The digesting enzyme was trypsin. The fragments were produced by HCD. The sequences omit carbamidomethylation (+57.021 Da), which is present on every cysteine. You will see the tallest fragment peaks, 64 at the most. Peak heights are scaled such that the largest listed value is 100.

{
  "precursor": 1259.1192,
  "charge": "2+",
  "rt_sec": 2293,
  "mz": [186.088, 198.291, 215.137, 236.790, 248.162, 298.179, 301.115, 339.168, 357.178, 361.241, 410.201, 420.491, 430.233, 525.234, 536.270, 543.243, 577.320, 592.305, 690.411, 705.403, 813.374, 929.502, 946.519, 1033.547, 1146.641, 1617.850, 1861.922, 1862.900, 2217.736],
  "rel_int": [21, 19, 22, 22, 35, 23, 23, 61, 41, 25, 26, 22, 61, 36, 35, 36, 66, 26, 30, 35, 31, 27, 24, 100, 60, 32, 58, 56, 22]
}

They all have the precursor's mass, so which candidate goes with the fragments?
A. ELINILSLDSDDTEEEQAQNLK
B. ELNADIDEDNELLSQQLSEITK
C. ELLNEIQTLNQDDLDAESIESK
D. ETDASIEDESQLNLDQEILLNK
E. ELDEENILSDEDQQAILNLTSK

(B)
Matching the b and y ions to the spectrum gives 0 for A, 11 for B, 0 for C, 0 for D and 0 for E.

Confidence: 99%
Labelled peaks: 186.088: internal NA | 215.137: a2+ | 248.162: y2+ | 301.115: internal NAD | 339.168: b3-H2O+ | 357.178: b3+ | 361.241: y3+ | 410.201: b4-H2O+ | 525.234: b5-H2O+ | 543.243: b5+ | 577.320: y5+ | 690.411: y6+ | 929.502: y8-NH3+ | 946.519: y8+ | 1033.547: y9+ | 1146.641: y10+ | 1617.850: y14+ | 1861.922: y16+